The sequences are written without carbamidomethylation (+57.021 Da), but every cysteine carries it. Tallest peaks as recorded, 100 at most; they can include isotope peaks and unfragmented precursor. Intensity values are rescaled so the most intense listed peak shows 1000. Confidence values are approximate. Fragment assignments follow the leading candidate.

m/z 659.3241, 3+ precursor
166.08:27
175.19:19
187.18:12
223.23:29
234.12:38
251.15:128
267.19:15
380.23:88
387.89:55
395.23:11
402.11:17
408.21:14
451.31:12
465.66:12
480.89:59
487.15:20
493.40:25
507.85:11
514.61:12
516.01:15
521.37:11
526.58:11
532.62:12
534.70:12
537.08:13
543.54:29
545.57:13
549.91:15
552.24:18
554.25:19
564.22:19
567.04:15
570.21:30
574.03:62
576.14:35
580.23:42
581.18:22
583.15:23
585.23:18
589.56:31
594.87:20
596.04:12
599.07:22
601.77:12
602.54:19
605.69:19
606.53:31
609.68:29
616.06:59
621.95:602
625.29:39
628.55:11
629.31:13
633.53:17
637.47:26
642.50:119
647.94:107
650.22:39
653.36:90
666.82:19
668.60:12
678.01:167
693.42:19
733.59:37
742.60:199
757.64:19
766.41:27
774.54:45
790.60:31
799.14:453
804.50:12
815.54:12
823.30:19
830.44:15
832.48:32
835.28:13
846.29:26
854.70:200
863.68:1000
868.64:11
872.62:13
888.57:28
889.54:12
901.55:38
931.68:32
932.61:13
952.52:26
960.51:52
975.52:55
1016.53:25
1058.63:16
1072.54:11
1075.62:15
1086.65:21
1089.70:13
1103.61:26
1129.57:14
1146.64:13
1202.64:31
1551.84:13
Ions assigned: 166.08 = y2++; 774.54 = y7; 387.89 = y7++; 960.51 = y9; 480.89 = y9++; 574.03 = y11++; 642.50 = y12++; 678.01 = y13++; 742.60 = y14++; 799.14 = y15++; 863.68 = y16++; 621.95 = y17+++; 251.15 = b2; 380.23 = b3; 493.40 = b4; 1016.53 = b9; 1202.64 = b11; 854.70 = y16-H2O++; 223.23 = a2; 653.36 = precursor-H2O+++
Best match: LHELEAHADADTAAEARR - almost certain, 99%
Modifications: none
Chemical formula: C81H130N28O30
Monoisotopic mass: 1974.9508 Da
Observed mass: 1974.950 Da

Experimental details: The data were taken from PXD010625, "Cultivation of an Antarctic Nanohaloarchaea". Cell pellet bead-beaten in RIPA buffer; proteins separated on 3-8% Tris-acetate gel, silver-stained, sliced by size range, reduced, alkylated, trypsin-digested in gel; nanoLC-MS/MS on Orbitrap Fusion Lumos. The proteins were cleaved with trypsin. Analysis was carried out on Orbitrap Fusion Lumos. Fragment masses are of low resolution, good to about 0.5 m/z.